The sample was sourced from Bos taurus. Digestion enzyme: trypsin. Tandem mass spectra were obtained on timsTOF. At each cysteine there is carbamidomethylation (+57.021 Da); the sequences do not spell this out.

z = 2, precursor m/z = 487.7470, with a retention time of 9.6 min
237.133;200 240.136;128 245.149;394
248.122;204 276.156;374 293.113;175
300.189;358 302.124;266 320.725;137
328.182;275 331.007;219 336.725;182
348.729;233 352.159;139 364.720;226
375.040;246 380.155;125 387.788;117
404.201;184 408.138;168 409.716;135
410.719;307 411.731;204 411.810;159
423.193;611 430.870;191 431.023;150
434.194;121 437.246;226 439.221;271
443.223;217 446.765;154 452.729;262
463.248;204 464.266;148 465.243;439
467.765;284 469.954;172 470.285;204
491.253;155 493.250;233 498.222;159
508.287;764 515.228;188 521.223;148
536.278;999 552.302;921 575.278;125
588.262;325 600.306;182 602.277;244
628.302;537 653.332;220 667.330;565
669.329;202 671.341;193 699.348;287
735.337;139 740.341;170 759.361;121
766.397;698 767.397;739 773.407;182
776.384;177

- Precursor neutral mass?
  That works out to 973.479 Da: (m/z − 1.00728) × 2.

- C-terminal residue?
  Lysine, K.

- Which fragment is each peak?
  276.156	y2
439.221	y3
552.302	y4
667.330	y5
766.397	y6
423.193	b4
536.278	b5
699.348	b6
443.223	y7-H2O^2
508.287	a5
352.159	int(HVD)
465.243	int(HVDI)
491.253	int(VDIY)
521.223	int(DIYE)

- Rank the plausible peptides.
  AHVDIYEK
Confidence: 99%

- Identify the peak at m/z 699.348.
  That's b6 at m/z 699.348, in other words the first 6 residues (AHVDIY), charge 1+.

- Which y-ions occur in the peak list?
  y2, y3, y4, y5 and y6.

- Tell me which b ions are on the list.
  b4, b5 and b6.